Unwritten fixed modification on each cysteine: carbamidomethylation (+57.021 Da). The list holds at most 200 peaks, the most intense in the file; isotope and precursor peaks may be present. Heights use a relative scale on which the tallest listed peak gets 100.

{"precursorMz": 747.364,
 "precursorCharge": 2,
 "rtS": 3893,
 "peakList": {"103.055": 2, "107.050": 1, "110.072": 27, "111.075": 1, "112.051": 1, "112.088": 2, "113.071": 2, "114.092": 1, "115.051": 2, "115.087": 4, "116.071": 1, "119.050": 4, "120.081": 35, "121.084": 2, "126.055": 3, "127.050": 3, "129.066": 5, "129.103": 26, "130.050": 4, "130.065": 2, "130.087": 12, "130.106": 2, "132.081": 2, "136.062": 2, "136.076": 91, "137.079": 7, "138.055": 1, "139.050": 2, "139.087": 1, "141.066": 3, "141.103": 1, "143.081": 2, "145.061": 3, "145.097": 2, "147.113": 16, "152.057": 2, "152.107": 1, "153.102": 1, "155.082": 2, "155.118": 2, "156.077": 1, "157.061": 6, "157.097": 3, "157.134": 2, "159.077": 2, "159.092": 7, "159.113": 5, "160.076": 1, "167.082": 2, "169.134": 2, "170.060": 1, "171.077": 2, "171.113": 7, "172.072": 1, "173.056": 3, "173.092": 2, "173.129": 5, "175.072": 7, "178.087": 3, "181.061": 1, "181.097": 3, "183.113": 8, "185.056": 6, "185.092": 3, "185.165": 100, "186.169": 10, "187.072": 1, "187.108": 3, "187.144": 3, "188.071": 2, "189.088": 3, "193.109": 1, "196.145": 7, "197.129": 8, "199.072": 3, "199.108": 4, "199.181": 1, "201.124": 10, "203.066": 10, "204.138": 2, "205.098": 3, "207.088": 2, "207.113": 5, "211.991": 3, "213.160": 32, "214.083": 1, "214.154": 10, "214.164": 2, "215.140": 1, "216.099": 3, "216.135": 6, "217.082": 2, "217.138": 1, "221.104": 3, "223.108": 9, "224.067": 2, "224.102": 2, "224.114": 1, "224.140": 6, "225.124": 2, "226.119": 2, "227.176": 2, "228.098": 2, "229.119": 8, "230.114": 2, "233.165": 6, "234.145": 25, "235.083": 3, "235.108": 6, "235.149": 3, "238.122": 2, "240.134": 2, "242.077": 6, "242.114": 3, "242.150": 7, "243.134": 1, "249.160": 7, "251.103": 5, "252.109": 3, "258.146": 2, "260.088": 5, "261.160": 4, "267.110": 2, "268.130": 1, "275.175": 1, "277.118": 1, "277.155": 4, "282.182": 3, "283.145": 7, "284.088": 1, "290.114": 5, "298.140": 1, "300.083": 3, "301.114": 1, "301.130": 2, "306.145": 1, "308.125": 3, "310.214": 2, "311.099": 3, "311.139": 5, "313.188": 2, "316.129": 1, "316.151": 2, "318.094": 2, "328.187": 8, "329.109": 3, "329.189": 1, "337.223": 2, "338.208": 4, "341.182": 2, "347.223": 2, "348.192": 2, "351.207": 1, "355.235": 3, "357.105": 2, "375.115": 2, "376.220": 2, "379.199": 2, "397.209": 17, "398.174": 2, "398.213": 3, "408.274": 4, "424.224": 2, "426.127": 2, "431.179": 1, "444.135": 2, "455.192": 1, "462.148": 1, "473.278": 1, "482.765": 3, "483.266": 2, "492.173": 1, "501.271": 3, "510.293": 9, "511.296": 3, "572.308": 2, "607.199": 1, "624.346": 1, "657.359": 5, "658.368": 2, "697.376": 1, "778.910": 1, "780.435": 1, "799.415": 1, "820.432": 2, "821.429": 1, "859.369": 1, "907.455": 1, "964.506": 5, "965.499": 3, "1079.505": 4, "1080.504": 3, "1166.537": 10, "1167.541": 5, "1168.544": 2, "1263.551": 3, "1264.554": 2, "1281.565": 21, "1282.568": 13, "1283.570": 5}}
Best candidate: VLDSDGSYFLYSK (favoured, 80%) / VLDSDGSYFIYSK (outside chance, 15%)
Leucine and isoleucine cannot be told apart here.
Neutral mass: 1492.713 Da
Fragment ions under the best match: {"120.081": "imm F", "121.084": "imm F isotope", "127.050": "internal GS-H2O", "129.103": "y1-H2O", "130.087": "y1-NH3", "136.076": "imm Y", "137.079": "imm Y isotope", "145.061": "internal GS", "147.113": "y1", "173.056": "internal DG", "175.072": "internal DS-CO", "185.056": "internal DS-H2O", "185.165": "a2", "186.169": "a2 isotope", "201.124": "internal LD-CO", "203.066": "internal DS", "213.160": "b2", "214.164": "b2 isotope", "216.135": "y2-H2O", "217.138": "y2-H2O isotope", "223.108": "internal SY-CO", "224.114": "internal SY-CO isotope", "229.119": "internal LD", "233.165": "internal FL-CO", "234.145": "y2", "235.149": "y2 isotope", "242.077": "internal SDG-H2O", "249.160": "internal LY-CO", "251.103": "internal SY", "260.088": "internal SDG", "261.160": "internal FL", "277.155": "internal LY", "283.145": "internal YF-CO", "290.114": "internal GSY-H2O", "298.140": "internal LDS-H2O", "300.083": "internal DSD-H2O", "308.125": "internal GSY", "311.139": "internal YF", "316.151": "internal LDS", "318.094": "internal DSD", "328.187": "b3", "329.189": "b3 isotope", "375.115": "internal DSDG", "379.199": "y3-H2O", "397.209": "y3", "398.174": "internal SYF", "398.213": "y3 isotope", "424.224": "internal YFL", "431.179": "internal LDSD", "455.192": "internal GSYF", "510.293": "y4", "511.296": "y4 isotope", "657.359": "y5", "658.368": "y5 isotope", "820.432": "y6", "821.429": "y6 isotope", "907.455": "y7", "1079.505": "y9", "1080.504": "y9 isotope", "1166.537": "y10", "1167.541": "y10 isotope", "1168.544": "y10 2nd isotope", "1263.551": "y11-H2O", "1264.554": "y11-H2O isotope", "1281.565": "y11", "1282.568": "y11 isotope", "1283.570": "y11 2nd isotope"}

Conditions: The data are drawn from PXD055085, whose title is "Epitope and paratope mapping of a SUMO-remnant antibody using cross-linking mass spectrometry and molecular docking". Recorded for this sample: material: purified SUMO-remnant antibody; dose: 1 µg antibody; extract: LysC digest. Tandem mass spectra were obtained by HCD.